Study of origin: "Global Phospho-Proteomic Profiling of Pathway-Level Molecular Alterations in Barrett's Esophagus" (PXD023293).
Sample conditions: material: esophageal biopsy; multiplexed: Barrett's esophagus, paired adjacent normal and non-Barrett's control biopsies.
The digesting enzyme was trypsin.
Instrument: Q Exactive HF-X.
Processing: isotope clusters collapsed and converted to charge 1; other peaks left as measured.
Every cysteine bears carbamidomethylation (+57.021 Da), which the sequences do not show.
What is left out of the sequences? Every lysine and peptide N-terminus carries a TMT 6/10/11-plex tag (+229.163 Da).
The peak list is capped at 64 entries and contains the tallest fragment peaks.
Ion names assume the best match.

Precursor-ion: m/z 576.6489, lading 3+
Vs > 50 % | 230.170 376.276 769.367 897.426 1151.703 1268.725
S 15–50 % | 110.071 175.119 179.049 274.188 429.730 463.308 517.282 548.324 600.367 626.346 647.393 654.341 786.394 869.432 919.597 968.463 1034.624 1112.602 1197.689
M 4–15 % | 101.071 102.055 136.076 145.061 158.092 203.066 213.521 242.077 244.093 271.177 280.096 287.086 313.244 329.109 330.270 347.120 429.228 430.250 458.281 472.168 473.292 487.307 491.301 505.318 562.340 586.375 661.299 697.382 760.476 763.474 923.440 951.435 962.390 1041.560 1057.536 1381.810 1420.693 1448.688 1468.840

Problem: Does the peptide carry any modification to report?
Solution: No, none.

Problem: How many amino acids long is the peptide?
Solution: 12 residues long.

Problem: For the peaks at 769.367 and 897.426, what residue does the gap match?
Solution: It works out to 128.059, which fits glutamine (Q) (residue mass 128.059).

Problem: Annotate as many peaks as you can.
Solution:
  376.276 y1 +K
  491.301 y2 +D
  548.324 y3 +G
  647.393 y4 +V
  760.476 y5 +L
  430.250 b2 +AE
  517.282 b3 +S
  654.341 b4 +H
  769.367 b5 +D
  897.426 b6 +Q
  968.463 b7 +A
  473.292 y2-H2O
  951.435 b7-NH3
  626.346 a4
  869.432 a6
  101.071 imm Q
  102.055 imm E
  110.071 imm H
  230.170 cleaved tag

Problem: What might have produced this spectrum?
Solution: AESHDQALVGDK (99%)

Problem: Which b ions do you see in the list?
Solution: b2, b3, b4, b5, b6 and b7.

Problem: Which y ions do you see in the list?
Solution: y1, y2, y3, y4 and y5.

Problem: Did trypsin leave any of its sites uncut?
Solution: None.